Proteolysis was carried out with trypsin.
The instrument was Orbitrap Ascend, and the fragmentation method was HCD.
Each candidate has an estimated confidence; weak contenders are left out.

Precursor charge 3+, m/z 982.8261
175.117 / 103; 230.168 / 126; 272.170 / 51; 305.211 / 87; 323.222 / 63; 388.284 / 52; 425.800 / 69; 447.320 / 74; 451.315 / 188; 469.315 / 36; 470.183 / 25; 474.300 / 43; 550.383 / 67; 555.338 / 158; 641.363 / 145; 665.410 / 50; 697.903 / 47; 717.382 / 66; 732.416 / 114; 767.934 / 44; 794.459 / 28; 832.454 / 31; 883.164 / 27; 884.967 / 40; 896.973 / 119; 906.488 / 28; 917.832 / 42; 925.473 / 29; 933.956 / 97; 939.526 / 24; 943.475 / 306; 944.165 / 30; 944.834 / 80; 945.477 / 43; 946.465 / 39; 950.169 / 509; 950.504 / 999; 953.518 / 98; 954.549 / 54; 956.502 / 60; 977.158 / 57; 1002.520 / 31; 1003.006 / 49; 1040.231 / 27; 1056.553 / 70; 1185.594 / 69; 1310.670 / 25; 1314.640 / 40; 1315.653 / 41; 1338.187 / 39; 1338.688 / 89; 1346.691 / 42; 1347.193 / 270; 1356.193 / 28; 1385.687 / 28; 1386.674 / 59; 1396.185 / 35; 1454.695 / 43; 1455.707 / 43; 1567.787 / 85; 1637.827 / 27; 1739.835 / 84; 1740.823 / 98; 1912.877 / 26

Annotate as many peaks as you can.
ion	m/z
y1	175.117
y4	474.300
y6	717.382
y8	943.475
y9	1056.553
y10	1185.594
y11	1314.640
y12	1385.687
b3^2	469.315
b5^2	555.338
b7^2	641.363
b8^2	697.903
b20^2	1386.674
y8-18	925.473
y13-98	1454.695
y14-98	1567.787
y16-98	1739.835
b9-98^2	732.416
b10-98^2	767.934
b11-98^2	832.454
b12-98^2	896.973
b13-98^2	953.518
p-98^3	950.169
p-17^3	977.158
int PENE	470.183
whole tag	305.211
p-98^3 13C	950.504
y11 13C	1315.653
y13-98 13C	1455.707

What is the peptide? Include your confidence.
(+304.21)-TK(+304.21)VGDGDLS(+79.97)AEEIPENEVSLR, 99%

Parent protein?
Ribosomal RNA processing protein 1 homolog B (RRP1B, Q14684, Homo sapiens), residues 237 to 257.